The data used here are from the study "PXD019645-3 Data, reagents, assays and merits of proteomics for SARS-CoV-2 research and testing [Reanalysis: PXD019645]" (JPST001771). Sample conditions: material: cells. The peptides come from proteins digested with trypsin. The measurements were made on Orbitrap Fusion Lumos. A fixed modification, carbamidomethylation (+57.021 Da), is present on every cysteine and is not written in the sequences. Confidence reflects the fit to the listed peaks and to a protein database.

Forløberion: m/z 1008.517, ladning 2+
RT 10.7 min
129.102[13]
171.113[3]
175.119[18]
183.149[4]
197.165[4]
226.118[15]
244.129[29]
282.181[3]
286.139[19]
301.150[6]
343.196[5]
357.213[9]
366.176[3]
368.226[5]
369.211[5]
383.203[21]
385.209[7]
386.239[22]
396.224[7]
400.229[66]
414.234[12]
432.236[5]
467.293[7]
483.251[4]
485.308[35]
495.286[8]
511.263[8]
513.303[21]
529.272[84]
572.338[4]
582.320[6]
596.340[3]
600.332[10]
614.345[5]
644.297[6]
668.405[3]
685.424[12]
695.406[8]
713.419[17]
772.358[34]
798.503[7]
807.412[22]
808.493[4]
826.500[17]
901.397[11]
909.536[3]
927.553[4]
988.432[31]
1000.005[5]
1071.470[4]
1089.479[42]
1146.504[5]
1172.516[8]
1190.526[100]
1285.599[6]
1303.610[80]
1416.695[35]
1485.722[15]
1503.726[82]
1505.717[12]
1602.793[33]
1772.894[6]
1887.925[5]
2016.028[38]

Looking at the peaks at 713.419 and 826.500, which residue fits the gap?
The residue matching the gap of 113.081 is leucine or isoleucine (L/I), residue mass 113.084.

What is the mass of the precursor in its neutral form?
That works out to 2015.019 Da: (m/z − 1.00728) × 2.

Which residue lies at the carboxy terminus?
Arginine (R).

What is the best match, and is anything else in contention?
KDGLVSLLTTSEGADEPQR (99%)

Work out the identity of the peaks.
y(11) (1190.526), y(4) (529.272), y(14) (1503.726), y(12) (1303.610), y(3) (400.229), y(10) (1089.479), parent (2016.028), a(5) (485.308), y(13) (1416.695), y(7) (772.358), y(15) (1602.793), y(9) (988.432), b(2) (244.129), a(4) (386.239), y(3)-NH3 (383.203), b(5) (513.303), int DGL (286.139), y(1) (175.119), b(7) (713.419), b(8) (826.500), y(14)-H2O (1485.722), b(2)-H2O (226.118), b(4) (414.234), a(7) (685.424), y(8) (901.397), b(6) (600.332), int GLVS (357.213), b(7)-H2O (695.406), y(11)-H2O (1172.516), y(4)-H2O (511.263), b(5)-H2O (495.286), int DGLV (385.209), a(8) (798.503), b(4)-H2O (396.224), y(12)-H2O (1285.599), b(3) (301.150), y(5) (644.297), b(6)-H2O (582.320), y(17) (1772.894), y(18) (1887.925), parent-NH3++ (1000.005), a(6) (572.338), b(9) (927.553), b(8)-H2O (808.493), y(10)-H2O (1071.470), b(9)-H2O (909.536), int GL (171.113)

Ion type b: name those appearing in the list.
b2, b3, b4, b5, b6, b7, b8 and b9.

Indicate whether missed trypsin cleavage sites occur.
1 missed: after K1.